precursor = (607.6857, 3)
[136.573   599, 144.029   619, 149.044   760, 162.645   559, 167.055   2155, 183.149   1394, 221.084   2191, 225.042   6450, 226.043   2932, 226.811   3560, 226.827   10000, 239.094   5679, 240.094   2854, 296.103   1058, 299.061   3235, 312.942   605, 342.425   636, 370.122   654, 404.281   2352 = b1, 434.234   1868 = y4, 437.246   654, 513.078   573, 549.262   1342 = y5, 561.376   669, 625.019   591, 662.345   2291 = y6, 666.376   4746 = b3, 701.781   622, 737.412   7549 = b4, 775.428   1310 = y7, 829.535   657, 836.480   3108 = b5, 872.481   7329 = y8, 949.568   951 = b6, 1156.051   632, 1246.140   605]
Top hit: [TMTpro]-VFDAVLPLLN[Deamidated]TSAR
Confidence: high
Alternative assignments: -
Modified residues: a TMTpro tag on the N-terminus and deamidation on N10
Chemical formula: C77[13C]7H138N18[15N]2O24
Calculated mass: 1820.0368 Da
Measured neutral mass: 1820.035 Da
Residues the ladder does not order: F2-D3, T11-R14

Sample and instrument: Protease used: trypsin. Instrument | Orbitrap Fusion Lumos.